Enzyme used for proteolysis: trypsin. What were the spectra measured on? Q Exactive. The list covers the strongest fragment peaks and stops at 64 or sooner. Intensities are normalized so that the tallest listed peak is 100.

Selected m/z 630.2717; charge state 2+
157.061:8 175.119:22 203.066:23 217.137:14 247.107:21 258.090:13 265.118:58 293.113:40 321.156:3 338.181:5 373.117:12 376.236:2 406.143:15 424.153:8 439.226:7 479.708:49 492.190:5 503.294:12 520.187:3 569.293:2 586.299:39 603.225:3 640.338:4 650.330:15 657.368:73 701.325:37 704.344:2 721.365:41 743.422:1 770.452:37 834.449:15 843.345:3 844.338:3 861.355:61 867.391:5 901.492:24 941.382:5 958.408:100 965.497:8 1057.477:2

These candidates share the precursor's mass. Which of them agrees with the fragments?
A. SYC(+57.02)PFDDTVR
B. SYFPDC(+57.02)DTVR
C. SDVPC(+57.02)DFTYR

Option C.

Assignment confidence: confident, 99%
Peaks accounted for: 958.408: y7, 861.355: y6, 265.118: internal-TY, 479.708: y7²⁺, 586.299: y4, 701.325: y5, 203.066: b2, 175.119: y1, 247.107: internal-TY-H2O, 258.090: internal-PC(+57.02), 373.117: internal-PC(+57.02)D, 439.226: y3, 338.181: y2, 941.382: y7-NH3, 520.187: internal-PC(+57.02)DF, 843.345: y6-H2O, 321.156: y2-NH3, 1057.477: y8